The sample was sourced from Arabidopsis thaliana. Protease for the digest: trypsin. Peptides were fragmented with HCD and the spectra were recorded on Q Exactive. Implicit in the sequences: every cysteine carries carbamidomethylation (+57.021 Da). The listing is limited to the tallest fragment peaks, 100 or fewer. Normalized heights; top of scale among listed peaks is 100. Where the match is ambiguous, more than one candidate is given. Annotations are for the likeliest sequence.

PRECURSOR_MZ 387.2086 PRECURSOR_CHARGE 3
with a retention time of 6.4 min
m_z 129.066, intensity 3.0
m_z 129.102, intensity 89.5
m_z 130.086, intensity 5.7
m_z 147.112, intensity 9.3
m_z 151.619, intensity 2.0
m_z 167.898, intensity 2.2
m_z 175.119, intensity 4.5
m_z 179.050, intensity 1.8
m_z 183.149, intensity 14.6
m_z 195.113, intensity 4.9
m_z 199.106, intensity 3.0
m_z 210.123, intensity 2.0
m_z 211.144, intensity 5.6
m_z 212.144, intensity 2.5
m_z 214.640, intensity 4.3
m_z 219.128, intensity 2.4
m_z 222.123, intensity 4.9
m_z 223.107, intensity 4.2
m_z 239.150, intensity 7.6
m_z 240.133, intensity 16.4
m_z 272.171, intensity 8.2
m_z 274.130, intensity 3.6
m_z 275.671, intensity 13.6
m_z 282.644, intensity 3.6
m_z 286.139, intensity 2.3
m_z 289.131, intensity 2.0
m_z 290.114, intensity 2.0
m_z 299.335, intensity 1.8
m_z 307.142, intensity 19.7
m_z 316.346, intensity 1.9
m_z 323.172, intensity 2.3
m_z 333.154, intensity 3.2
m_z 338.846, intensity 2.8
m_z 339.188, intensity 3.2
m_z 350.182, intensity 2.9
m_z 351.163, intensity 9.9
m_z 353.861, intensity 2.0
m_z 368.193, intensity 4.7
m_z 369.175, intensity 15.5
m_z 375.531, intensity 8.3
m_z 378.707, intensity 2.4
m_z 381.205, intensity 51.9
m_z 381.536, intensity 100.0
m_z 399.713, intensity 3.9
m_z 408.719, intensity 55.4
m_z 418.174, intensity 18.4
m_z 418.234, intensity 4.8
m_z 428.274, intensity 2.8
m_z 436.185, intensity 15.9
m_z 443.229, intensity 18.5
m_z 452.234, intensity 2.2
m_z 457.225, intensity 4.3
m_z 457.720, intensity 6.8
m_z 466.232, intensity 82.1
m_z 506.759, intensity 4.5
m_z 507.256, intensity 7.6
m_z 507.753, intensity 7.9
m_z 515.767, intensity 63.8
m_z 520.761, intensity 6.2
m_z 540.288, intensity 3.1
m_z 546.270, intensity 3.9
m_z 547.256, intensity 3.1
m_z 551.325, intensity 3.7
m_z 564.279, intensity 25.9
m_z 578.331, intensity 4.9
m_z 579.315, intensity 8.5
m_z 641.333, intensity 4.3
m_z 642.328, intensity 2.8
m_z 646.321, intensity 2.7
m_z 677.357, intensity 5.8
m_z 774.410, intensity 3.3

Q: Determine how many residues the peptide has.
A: It has 9 residues.

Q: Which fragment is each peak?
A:
147.112: y1
307.142: y2
436.185: y3
564.279: y4
282.644: y4++
677.357: y5
339.188: y5++
774.410: y6
452.234: y7++
507.256: b8++
129.102: y1-H2O
130.086: y1-NH3
289.131: y2-H2O
290.114: y2-NH3
418.174: y3-H2O
546.270: y4-H2O
547.256: y4-NH3
274.130: y4-NH3++
378.707: y6-H2O++
443.229: y7-H2O++
239.150: b2-H2O
240.133: b2-NH3
368.193: b3-H2O
369.175: b3-NH3
466.232: b4-NH3
578.331: b5-H2O
579.315: b5-NH3
418.234: b7-H2O++
381.205: parent-H2O+++
381.536: parent-NH3+++
183.149: internal-PL-CO
211.144: internal-PL
507.753: b8++ isotope

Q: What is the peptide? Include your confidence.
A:
1) QKEPLKECK 99%

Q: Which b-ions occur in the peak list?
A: b8.

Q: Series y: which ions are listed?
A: y1, y2, y3, y4, y5, y6 and y7.

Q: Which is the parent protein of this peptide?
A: 2-methyl-6-phytyl-1,4-hydroquinone methyltransferase, chloroplastic (VTE3, Q9LY74), residues 152 to 160; it is shared, with other genes numbering 1.